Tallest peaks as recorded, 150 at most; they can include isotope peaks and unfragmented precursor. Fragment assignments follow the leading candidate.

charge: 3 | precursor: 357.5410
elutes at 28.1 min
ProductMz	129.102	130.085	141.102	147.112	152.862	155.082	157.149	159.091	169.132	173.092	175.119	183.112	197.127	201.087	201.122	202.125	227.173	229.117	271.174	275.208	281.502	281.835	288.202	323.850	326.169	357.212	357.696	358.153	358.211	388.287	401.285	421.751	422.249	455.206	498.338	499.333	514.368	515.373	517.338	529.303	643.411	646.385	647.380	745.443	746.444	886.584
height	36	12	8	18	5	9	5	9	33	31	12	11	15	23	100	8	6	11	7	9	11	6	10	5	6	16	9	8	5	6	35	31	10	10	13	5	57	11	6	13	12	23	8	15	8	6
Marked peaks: 129.102 = y1-H2O, 130.085 = y1-NH3, 147.112 = y1, 201.122 = a2, 202.125 = a2 isotope, 229.117 = b2, 275.208 = y2, 281.502 = y7+++, 281.835 = y7+++ isotope, 326.169 = b3, 388.287 = y3, 421.751 = y7++, 422.249 = y7++ isotope, 517.338 = y4, 745.443 = y6, 746.444 = y6 isotope
Candidate: DLPVEELKK
P(correct): 99%
Mods: none
Formula: C48H83N11O16
Monoisotopic mass: 1069.6019 Da
Mass error: -0.7 ppm
Bonds covered: 6 of 8
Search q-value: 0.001
From protein: FH2 domain-containing protein (inft-2, Q19479)

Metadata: Species of origin: Caenorhabditis elegans. The sample: material: embryos; treatment: heat stress (26 °C); extract: GFP-Trap immunoprecipitation. Protease for the digest: trypsin. Spectra from Orbitrap Exploris 480, fragmentation method HCD.